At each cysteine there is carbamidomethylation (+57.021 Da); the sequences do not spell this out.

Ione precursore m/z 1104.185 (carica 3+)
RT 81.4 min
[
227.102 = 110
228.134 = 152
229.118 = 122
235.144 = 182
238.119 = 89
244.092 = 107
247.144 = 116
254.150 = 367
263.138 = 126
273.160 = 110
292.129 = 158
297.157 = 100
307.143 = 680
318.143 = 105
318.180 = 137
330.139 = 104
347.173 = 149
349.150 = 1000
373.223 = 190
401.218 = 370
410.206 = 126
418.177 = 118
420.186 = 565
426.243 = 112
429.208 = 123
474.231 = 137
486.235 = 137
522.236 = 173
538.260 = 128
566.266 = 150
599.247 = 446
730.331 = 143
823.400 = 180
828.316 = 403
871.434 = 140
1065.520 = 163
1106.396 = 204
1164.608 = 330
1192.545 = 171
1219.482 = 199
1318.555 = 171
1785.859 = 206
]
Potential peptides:
- GYQAFVYVPVGFVADHLEVLYDNDYECK (prob. 0.90)
Modifications: only the fixed ones
Formula: C154H216N34O46S
Calculated mass: 3309.5329 Da
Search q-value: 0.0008
Observed mass: 3309.533 Da
Order taken from the database: G1-Q3, F5-E18, Y21-D22, N23-D24, Y25-E26, C27-K28
Assigned peaks: 229.12 -> internal EV; 235.14 -> internal VY-CO; 247.14 -> internal FV; 254.15 -> internal PVG; 263.14 -> internal VY; 292.13 -> internal YQ; 307.14 -> y2; 318.18 -> internal AFV; 349.15 -> b3; 401.22 -> internal PVGF; 410.21 -> internal FVY; 418.18 -> y3-H2O; 420.19 -> b4; 599.25 -> y4; 828.32 -> y6; 1106.40 -> y8; 1219.48 -> y9; 1318.56 -> y10

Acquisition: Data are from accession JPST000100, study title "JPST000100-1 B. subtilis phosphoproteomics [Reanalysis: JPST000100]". The sample originates from Bacillus subtilis. Enzyme: trypsin. Acquisition instrument: TripleTOF 5600.